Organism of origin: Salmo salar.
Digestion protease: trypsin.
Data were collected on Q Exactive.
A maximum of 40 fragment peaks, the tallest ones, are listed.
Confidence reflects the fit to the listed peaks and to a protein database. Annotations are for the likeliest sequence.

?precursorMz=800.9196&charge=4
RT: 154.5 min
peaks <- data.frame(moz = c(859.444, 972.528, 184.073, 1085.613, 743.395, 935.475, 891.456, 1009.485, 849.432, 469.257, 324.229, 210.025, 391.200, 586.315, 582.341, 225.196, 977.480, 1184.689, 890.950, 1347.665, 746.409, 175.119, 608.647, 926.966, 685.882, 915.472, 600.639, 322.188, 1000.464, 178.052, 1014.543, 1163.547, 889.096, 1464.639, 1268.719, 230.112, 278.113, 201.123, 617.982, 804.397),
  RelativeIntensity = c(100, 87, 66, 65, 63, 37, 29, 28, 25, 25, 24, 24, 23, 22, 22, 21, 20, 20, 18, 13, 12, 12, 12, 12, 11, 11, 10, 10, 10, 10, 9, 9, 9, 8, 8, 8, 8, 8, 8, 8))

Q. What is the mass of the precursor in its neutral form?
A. Multiplying (m/z − 1.00728) by 4 gives a neutral mass of 3199.649 Da.

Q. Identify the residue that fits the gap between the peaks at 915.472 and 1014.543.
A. Gap of 99.071 observed, consistent with residue mass 99.068 for valine (V).

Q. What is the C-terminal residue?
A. R, that is, arginine.

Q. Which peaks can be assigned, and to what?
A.
| m/z | ion |
|---|---|
| 175.12 | y(1) |
| 322.19 | y(2) |
| 469.26 | y(3) |
| 582.34 | y(4) |
| 859.44 | y(6) |
| 972.53 | y(7) |
| 1085.61 | y(8) |
| 1184.69 | y(9) |
| 230.11 | b(2) |
| 586.32 | b(5) |
| 915.47 | b(8) |
| 1014.54 | b(9) |
| 685.88 | b(12)^2 |
| 743.40 | b(13)^2 |
| 849.43 | b(15)^2 |
| 935.48 | b(17)^2 |
| 890.95 | b(16)-H2O^2 |
| 891.46 | b(16)-NH3^2 |
| 926.97 | b(17)-NH3^2 |
| 1000.46 | b(18)-NH3^2 |
| 278.11 | int. NY |
| 391.20 | int. INY |

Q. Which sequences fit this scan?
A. TQDKITDIVKDLDPDTAM[Oxidation]VLINYIFFR
Confidence: very strong, 99%

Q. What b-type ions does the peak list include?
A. b2, b5, b8, b9, b12, b13, b15 and b17.